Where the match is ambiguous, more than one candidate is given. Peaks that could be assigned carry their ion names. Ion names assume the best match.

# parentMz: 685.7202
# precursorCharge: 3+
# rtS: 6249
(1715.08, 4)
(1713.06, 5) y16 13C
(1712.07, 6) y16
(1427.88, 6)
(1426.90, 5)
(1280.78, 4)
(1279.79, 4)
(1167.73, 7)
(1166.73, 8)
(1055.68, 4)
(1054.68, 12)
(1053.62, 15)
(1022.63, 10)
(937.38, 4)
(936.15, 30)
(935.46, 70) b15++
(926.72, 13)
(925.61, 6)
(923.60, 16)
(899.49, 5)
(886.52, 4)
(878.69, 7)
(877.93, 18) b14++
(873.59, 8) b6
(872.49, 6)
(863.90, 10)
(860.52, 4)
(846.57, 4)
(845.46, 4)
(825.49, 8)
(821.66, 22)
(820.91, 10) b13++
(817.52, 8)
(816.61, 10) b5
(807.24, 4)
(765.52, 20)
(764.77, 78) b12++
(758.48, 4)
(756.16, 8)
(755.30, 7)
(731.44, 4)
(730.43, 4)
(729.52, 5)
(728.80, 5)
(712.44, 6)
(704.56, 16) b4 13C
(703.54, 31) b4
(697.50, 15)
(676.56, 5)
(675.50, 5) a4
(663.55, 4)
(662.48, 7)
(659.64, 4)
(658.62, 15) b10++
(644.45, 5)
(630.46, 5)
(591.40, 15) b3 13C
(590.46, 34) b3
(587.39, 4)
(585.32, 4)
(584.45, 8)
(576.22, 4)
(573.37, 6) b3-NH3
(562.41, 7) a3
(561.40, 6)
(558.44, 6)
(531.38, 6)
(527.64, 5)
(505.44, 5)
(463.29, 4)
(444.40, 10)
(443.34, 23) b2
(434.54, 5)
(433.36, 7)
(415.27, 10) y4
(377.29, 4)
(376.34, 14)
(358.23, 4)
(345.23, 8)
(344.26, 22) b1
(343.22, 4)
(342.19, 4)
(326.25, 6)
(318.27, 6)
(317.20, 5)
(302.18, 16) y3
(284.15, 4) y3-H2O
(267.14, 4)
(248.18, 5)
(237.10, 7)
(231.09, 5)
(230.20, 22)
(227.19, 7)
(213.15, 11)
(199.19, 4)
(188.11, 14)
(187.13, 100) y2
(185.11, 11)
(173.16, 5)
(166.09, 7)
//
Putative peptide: (tmt)-NVFIIGATNRPDIIDPA
Confidence: near certain, 99%
Modifications: a TMT 6/10/11-plex tag on the N-terminus; Elemental formula: C90[13C]4H152N23[15N]O27; Calculated mass: 2054.1363 Da; Intensity explained: 47%; Specificity: one end was not made by the enzyme; Order taken from the database: A7-R10, P11-D12, P16-A17

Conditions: Species: Homo sapiens. The digestion used trypsin. Instrument: Orbitrap Fusion; fragmentation: HCD. Fragment masses are of low resolution, good to about 0.5 m/z.